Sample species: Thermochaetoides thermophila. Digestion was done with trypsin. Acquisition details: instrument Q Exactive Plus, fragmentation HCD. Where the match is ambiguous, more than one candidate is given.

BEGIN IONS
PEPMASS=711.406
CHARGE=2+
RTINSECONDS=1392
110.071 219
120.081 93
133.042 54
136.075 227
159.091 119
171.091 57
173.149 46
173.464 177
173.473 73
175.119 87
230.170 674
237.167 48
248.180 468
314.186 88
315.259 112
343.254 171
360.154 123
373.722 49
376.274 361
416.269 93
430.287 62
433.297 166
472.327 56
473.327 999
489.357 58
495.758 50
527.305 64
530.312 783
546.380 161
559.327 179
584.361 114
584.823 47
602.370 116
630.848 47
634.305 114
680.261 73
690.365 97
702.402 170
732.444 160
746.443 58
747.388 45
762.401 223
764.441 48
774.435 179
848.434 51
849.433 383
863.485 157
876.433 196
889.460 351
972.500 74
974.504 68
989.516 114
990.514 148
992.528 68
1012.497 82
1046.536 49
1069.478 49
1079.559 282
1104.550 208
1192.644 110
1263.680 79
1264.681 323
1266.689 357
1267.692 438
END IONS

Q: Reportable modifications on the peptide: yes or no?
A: Yes. Present: a TMT 6/10/11-plex tag on the N-terminus and a TMT 6/10/11-plex tag on K9.

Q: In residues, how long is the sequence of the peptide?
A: Number of residues: 9.

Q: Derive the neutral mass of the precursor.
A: The neutral mass is 1420.797 Da, from (m/z − 1.00728) × 2.

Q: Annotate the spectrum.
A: {"y1 +K(tmt)": 376.274, "y2 +G": 433.297, "y3 +L": 546.380, "y5 +GE": 732.444, "y6 +M": 863.485, "y7 +E": 992.528, "y8 +S": 1079.559, "b1 +(tmt)-L": 343.254, "b2 +S": 430.287, "b3 +E": 559.327, "b4 +M": 690.365, "b5 +G": 747.388, "b6 +E": 876.433, "b7 +L": 989.516, "b8 +G": 1046.536, "y2-NH3": 416.269, "a1": 315.259, "a6": 848.434, "prec-H2O++": 702.402, "cleaved tag": 230.170}

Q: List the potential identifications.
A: (tmt)-LSEMGELGK(tmt)
Probability correct: 0.99
Also possible: none found

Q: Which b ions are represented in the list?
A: b1, b2, b3, b4, b5, b6, b7 and b8.